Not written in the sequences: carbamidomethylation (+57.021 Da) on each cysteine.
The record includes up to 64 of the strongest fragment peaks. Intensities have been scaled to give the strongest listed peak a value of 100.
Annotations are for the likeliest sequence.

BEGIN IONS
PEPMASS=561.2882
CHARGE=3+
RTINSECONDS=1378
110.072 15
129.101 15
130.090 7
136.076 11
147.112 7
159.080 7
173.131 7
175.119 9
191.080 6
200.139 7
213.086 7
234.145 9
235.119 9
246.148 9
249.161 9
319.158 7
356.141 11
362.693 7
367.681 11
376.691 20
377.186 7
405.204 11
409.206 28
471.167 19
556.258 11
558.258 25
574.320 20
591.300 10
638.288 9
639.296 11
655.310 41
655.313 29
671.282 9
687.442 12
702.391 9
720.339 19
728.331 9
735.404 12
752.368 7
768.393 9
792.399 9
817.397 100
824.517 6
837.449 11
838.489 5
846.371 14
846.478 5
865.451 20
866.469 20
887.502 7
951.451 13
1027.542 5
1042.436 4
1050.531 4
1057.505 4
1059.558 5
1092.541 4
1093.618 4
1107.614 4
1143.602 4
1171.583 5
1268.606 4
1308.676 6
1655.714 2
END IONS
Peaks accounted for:
147.11	y1
234.15	y2
591.30	y5
720.34	y6
817.40	y7
409.21	y7 2+
1027.54	y9
558.26	b5
655.31	b6
752.37	b7
376.69	b7 2+
865.45	b8
129.10	y1-H2O
768.39	y14-H2O 2+
638.29	b6-NH3
319.16	b6-H2O 2+
367.68	b7-H2O 2+
Proposed peptide: QSRGEPPLPEEDISK
Estimated confidence: very likely
Calculated monoisotopic mass: 1680.8319 Da; Cleavages seen: 8 of 14; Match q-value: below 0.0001

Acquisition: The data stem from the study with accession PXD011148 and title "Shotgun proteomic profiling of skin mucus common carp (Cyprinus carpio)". Biological source: Cyprinus carpio. Sample conditions: material: skin mucus; treatment: Ichthyophthirius multifiliis exposure by cohabitation; time: 9 days post-exposure; group: exposed 9 days. Proteins were digested with trypsin. Instrument | TripleTOF 5600.